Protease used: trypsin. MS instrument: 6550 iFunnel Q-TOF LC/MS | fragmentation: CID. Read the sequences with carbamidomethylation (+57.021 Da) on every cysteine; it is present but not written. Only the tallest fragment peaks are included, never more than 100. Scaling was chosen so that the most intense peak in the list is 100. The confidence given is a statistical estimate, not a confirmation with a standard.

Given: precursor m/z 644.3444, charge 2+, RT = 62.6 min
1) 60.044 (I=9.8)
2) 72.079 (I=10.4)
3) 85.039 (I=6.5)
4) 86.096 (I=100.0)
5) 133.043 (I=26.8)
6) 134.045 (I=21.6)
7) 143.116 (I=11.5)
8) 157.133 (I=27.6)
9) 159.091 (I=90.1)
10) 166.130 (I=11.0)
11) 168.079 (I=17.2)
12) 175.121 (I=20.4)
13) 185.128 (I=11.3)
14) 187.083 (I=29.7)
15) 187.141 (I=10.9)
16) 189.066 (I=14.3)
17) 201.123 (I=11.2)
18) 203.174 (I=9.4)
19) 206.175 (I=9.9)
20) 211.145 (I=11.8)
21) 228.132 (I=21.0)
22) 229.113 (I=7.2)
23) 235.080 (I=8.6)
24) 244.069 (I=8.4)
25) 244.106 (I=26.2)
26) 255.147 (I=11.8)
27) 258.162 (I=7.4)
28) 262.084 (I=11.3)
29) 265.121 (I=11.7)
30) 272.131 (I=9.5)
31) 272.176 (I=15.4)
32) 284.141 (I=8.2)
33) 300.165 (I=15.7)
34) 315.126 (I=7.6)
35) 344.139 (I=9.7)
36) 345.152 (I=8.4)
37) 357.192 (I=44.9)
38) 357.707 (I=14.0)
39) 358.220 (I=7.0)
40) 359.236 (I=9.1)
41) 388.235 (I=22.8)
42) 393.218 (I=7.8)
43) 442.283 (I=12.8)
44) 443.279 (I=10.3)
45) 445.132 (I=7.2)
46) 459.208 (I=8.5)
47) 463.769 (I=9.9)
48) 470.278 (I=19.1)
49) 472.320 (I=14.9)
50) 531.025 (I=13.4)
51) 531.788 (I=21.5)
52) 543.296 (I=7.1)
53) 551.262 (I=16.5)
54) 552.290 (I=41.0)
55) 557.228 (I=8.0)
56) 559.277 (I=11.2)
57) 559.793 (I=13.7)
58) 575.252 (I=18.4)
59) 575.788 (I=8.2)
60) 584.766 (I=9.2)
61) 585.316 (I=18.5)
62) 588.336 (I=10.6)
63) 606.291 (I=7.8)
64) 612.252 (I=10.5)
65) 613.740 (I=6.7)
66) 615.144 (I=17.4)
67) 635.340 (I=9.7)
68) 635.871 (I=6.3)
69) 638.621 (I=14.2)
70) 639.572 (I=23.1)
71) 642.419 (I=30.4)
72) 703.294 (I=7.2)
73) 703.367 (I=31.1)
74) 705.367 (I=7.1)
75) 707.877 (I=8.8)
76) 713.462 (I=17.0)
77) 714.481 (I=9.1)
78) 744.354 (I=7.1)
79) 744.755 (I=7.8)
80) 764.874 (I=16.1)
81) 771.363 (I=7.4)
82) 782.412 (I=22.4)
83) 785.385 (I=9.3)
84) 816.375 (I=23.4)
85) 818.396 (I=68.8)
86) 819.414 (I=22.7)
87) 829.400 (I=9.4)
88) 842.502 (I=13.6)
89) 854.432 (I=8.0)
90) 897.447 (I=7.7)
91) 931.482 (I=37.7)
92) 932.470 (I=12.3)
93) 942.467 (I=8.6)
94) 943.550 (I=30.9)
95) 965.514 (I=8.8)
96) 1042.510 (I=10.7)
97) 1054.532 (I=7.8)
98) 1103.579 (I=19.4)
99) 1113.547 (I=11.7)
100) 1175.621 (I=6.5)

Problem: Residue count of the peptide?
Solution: The peptide is 11 residues long.

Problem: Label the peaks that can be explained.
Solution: 60.044 = Imm-S, 72.079 = Imm-V, 86.096 = Imm-L/I, 143.116 = a2, 159.091 = Imm-W, 175.121 = y1, 272.131 = y2-NH3, 357.192 = b3, 388.235 = y3, 442.283 = a4, 470.278 = b4, 559.277 = y9^2, 588.336 = y5, 635.340 = precursor-H2O^2, 703.367 = y6, 818.396 = y7, 931.482 = y8, 1113.547 = b10

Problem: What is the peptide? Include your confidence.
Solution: LGWIDDSIVNR 0.90

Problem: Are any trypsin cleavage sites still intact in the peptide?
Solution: None.

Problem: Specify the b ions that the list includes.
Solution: b3, b4 and b10.